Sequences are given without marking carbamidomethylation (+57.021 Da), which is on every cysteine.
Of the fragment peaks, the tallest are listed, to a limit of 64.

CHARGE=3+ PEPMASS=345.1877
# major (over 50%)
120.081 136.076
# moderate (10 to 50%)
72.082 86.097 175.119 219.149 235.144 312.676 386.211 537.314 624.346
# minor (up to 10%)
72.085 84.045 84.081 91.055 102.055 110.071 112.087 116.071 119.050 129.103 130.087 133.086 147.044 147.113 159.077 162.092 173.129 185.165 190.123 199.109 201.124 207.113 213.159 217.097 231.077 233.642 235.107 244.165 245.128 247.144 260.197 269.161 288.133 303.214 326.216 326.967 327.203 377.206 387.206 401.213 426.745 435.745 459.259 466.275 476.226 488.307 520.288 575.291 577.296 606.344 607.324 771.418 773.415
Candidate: YVFSAYKR (confidence 0.99)
Modifications: none
Formula: C50H72N12O12
Theoretical neutral mass: 1032.5393 Da
Precursor mass error: +1.9 ppm
Protein: Polynucleotide 5'-hydroxyl-kinase NOL9 (NOL9, Q5SY16)
Organism: Homo sapiens
Order taken from the database: none
Peaks accounted for: Y immonium = 136.076; F immonium = 120.081; y5 = 624.346; y6²⁺ = 386.211; a2 = 235.144; V immonium = 72.082; y4 = 537.314; internal-VF-CO = 219.149; y1 = 175.119; y5²⁺ = 312.676; internal-FS-CO = 207.113; y6 = 771.418; y3 = 466.275; K-NH3 immonium = 84.081; internal-FS = 235.107; y7²⁺ = 435.745; internal-VF = 247.144; y4²⁺ = 269.161; y6-H2O²⁺ = 377.206; internal-SA = 159.077; internal-FS-H2O = 217.097; y2 = 303.214; b2-H2O = 245.128; y3²⁺ = 233.642; R-NH3 immonium = 112.087; y5-NH3 = 607.324; y4-NH3 = 520.288

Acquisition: The biological material was derived from Homo sapiens. Sample details: strain: HEK293T; material: cells. Protein cleavage by trypsin. Fragmentation by HCD.